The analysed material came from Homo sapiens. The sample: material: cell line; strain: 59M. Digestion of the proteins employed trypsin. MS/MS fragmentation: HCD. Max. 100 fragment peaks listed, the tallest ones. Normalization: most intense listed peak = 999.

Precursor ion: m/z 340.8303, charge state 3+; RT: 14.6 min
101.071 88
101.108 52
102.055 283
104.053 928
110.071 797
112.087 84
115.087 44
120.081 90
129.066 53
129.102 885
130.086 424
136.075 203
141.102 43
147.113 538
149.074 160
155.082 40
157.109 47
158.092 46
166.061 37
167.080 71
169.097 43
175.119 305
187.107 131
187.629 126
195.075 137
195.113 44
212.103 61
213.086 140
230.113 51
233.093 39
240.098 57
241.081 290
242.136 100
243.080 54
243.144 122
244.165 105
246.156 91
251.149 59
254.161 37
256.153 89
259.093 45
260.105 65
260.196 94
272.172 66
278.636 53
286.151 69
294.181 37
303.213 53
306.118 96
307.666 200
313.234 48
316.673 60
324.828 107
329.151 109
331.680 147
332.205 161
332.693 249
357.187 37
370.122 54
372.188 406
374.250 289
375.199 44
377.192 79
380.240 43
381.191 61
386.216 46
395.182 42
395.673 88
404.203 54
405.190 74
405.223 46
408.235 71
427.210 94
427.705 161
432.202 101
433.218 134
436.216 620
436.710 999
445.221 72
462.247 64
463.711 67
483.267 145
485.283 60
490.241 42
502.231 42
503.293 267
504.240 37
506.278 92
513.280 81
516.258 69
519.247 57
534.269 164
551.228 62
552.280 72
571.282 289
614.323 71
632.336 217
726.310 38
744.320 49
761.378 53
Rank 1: MQEEEARK
Match confidence: 0.99
Molecular formula: C40H69N13O16S
Mass error: -1.5 ppm
Explained intensity: 50%
Bonds covered: 7 of 7
From protein: Protein scribble homolog (SCRIB, Q14160)
Taxon: Homo sapiens
Precursor neutral mass: 1019.469 Da
Order not fixed by the main ion series: none
Peak identities:
y1: 147.113
y2: 303.213
y3: 374.250
y3(2+): 187.629
y4: 503.293
y5: 632.336
y5(2+): 316.673
y6: 761.378
y6(2+): 381.191
y7(2+): 445.221
b2: 260.105
y1-H2O: 129.102
y1-NH3: 130.086
y4-H2O: 485.283
y4-H2O(2+): 243.144
y5-H2O: 614.323
y5-H2O(2+): 307.666
y6-H2O(2+): 372.188
y7-H2O(2+): 436.216
y7-NH3(2+): 436.710
b2-NH3: 243.080
internal EAR: 357.187
imm. Q: 101.071
imm. K: 101.108
imm. E: 102.055
imm. M: 104.053
imm. R-NH3: 112.087